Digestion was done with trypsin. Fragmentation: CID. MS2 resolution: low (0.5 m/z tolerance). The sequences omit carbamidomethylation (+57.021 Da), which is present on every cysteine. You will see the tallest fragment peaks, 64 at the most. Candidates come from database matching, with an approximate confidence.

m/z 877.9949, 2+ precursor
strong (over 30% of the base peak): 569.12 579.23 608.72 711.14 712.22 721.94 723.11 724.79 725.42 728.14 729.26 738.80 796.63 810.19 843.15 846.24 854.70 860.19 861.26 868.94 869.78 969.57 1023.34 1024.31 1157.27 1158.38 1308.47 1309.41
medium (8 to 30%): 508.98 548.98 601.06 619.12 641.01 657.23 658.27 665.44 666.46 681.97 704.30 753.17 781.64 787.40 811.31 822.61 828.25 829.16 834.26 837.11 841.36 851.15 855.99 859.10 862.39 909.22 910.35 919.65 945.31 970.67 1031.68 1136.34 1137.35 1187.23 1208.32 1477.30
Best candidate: SPYVTALNVLQAHTLK
Assignment confidence: very high
Theoretical neutral mass: 1753.9727 Da; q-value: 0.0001; Residues whose order the peaks leave open: P2-V4, T5-A6, L10-Q11, A12-K16
Annotation: y5 569.12, y7 810.19, y8 909.22, y9 1023.34, y10 1136.34, y12 1308.47, y15^2 834.26, b6 619.12, b8 846.24, b9 945.31, b6-18 601.06, b8-18 828.25, b8-17 829.16, y13^2 or a7 704.30, parent-18^2 868.94, y7 iso1 811.31, y9 iso1 1024.31, y12 iso1 1309.41